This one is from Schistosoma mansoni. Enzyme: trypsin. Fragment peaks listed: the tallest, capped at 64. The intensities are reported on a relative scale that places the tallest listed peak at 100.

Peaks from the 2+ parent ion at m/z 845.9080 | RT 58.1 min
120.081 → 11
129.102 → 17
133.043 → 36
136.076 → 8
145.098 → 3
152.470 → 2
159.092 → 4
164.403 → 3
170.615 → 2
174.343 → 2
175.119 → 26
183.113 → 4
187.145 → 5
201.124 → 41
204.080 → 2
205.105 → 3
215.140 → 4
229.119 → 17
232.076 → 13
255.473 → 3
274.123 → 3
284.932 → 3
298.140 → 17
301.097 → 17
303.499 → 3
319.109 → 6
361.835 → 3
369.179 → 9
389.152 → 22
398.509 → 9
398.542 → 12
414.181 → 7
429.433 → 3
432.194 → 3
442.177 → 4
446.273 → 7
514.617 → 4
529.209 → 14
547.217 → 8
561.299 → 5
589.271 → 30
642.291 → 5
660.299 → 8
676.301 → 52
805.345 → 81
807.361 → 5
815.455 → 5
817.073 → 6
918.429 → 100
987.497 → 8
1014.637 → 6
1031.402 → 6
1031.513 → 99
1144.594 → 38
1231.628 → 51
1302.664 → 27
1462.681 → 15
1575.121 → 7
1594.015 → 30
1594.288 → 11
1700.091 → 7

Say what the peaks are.
133.043 (C(cam) immonium), 175.119 (y1), 201.124 (a2), 204.080 (C[Carbamidomethyl]A-CO internal), 229.119 (b2), 232.076 (C[Carbamidomethyl]A internal), 274.123 (IC[Carbamidomethyl] internal), 301.097 (C[Carbamidomethyl]AS-H2O internal), 319.109 (C[Carbamidomethyl]AS internal), 389.152 (b3), 432.194 (IC[Carbamidomethyl]AS internal), 442.177 (b4-H2O), 529.209 (b5-H2O), 547.217 (b5), 589.271 (y5), 642.291 (b6-H2O), 660.299 (b6), 676.301 (y6), 805.345 (y7), 918.429 (y8), 1031.513 (y9), 1144.594 (y10), 1231.628 (y11), 1302.664 (y12)

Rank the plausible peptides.
DIC[Carbamidomethyl]ASLLLESGNNER, near certain